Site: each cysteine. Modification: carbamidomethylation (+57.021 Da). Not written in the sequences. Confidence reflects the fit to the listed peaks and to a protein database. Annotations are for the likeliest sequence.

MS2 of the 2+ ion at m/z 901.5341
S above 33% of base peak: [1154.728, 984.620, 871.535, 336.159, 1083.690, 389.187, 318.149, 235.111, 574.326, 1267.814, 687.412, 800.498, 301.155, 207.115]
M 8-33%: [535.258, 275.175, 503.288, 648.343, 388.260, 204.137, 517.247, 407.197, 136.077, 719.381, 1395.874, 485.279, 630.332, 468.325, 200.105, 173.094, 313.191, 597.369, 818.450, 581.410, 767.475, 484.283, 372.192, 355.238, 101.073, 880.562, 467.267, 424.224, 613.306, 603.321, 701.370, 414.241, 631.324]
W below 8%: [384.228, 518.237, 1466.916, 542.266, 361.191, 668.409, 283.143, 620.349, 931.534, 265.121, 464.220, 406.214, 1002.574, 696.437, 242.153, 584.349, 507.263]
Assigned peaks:
| m/z | ion |
|---|---|
| 204.14 | y2 |
| 800.50 | y8 |
| 871.54 | y9 |
| 984.62 | y10 |
| 1083.69 | y11 |
| 1154.73 | y12 |
| 1267.81 | y13 |
| 1395.87 | y14 |
| 1466.92 | y15 |
| 235.11 | b2 |
| 336.16 | b3 |
| 407.20 | b4 |
| 535.26 | b5 |
| 648.34 | b6 |
| 719.38 | b7 |
| 818.45 | b8 |
| 931.53 | b9 |
| 1002.57 | b10 |
| 318.15 | b3-18 |
| 389.19 | b4-18 |
| 517.25 | b5-18 |
| 630.33 | b6-18 |
| 701.37 | b7-18 |
| 207.12 | a2 |
| 507.26 | a5 |
| 620.35 | a6 |
| 173.09 | internal TA |
| 200.11 | internal AQ |
| 242.15 | internal QI |
| 265.12 | internal YT |
| 283.14 | internal TAQ-18 |
| 301.16 | internal TAQ |
| 313.19 | internal AQI |
| 355.24 | internal AVLA |
| 384.23 | internal AQIA |
| 414.24 | internal TAQI |
| 464.22 | internal YTAQ |
| 101.07 | immonium Q |
| 136.08 | immonium Y |
Plausible peptides:
#1 AYTAQIAVLAVLADVVGK, probability 0.95
PTMs: none; Molecular formula: C83H140N20O24; Calculated monoisotopic mass: 1801.0349 Da; Precursor error: +10.4 ppm; Explained intensity: 72%; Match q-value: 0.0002; Source protein: Glutamine--fructose-6-phosphate aminotransferase [isomerizing] (glmS, A0AAW8RB48); Residues: 402-419

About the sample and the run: Sample details: material: bacterial cells; medium: meat simulation medium; time: exponential growth phase. The peptides result from digestion with trypsin. Mass spectrometer: Q Exactive HF-X. Fragmentation method: HCD.